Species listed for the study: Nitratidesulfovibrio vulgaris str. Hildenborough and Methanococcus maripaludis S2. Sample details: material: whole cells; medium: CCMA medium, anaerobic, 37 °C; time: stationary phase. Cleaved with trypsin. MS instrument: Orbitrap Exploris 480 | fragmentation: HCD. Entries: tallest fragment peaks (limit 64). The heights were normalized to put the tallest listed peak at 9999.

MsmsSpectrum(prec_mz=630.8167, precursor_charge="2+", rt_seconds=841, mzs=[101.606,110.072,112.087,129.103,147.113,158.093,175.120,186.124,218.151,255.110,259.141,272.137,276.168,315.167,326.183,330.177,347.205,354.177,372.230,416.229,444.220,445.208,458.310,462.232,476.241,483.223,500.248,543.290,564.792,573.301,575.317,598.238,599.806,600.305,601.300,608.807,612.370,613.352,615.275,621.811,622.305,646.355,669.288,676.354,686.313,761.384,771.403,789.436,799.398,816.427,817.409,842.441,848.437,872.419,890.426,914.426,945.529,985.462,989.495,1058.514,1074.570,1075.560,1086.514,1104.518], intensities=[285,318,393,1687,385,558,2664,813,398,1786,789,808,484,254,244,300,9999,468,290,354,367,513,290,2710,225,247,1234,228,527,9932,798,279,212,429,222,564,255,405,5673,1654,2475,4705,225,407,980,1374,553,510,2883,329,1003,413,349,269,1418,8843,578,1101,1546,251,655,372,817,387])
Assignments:
112.087  immonium R-NH3
158.093  y1-NH3
175.120  y1
255.110  b2-NH3
259.141  y2-NH3
272.137  b2
276.168  y2
315.167  y6-NH3^2+
330.177  y3-NH3
347.205  y3
354.177  b3-NH3
444.220  y4-H2O
445.208  y4-NH3
462.232  y4
483.223  b4-NH3
500.248  b4
564.792  y10-NH3^2+
573.301  y10^2+
575.317  y5
615.275  b5
621.811  p-H2O^2+
622.305  p-NH3^2+
646.355  y6
669.288  b6-NH3
686.313  b6
761.384  y7
771.403  a7
799.398  b7
872.419  y8-H2O
890.426  y8
914.426  b8
985.462  b9
989.495  y9
1058.514  a10
1086.514  b10
Proposed sequence: DRVEDALN(deam)ATR (99%)
Formula: C50H85N17O21 | Monoisotopic mass: 1259.6106 Da | Bonds covered: 10 of 10 | Protein match: Chaperonin GroEL (groEL, Q72AL6) | Precursor neutral mass: 1259.619 Da | Stretches of unproven order: none